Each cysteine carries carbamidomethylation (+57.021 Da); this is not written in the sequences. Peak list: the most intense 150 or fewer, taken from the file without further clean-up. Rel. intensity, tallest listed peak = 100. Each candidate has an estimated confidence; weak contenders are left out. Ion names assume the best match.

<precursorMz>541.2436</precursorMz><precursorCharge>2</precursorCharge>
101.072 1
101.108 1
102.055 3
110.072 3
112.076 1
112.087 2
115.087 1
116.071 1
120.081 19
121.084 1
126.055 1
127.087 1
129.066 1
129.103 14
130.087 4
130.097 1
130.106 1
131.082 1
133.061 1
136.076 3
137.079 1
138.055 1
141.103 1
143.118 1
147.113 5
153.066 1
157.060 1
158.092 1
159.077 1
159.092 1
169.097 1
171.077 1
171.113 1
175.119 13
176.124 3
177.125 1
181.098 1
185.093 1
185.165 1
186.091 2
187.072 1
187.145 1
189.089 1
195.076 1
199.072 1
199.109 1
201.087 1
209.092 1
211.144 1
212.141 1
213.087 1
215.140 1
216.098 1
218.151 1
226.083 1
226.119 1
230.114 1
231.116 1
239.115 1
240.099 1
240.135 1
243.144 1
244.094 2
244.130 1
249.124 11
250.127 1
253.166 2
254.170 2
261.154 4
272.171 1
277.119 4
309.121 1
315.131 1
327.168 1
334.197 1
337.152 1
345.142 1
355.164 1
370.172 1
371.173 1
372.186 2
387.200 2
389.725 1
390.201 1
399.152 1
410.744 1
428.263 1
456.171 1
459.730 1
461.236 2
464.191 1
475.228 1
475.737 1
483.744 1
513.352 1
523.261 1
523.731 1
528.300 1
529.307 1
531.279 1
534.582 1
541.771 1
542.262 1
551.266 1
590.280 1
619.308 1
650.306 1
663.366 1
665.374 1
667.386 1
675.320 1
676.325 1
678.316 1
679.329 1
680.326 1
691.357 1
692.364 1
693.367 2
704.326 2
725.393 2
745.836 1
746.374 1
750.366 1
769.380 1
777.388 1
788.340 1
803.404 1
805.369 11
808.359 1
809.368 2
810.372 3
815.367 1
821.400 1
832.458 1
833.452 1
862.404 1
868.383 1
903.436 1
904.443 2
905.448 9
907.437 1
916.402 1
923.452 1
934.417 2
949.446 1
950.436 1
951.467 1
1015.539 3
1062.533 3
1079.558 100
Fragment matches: 120.081 is F immonium | 129.103 is y1-H2O | 805.369 is y7 | 249.124 is a2 | 147.113 is y1 | 261.154 is y2 | 277.119 is b2 | 130.087 is y1-NH3 | 102.055 is E immonium | 704.326 is y6 | 372.186 is y3-H2O | 461.236 is y4 | 934.417 is y8 | 590.280 is y5 | 390.201 is y3 | 121.084 is F immonium 13C | 788.340 is y7-NH3 | 345.142 is internal-ETN | 244.130 is y2-NH3 | 250.127 is a2 13C | 101.108 is K immonium | 916.402 is y8-H2O | 130.106 is y1-H2O 13C | 243.144 is y2-H2O | 315.131 is internal-NEA
Interpretation: FETNEAENK
Est. probability: 0.99
Mods: none
Formula: C45H68N12O19
Calculated monoisotopic mass: 1080.4724 Da
Cleavages seen: 8 of 8
Organism: Trypanosoma brucei
Neutral mass: 1080.473 Da

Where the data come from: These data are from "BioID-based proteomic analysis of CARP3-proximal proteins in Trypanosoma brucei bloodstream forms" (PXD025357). Source species: Trypanosoma brucei. Recorded for this sample: material: cells; time: bloodstream form. The enzyme used for digestion was trypsin. What were the spectra measured on? Q Exactive. Charge deconvolution was applied to those fragments whose charge was readable.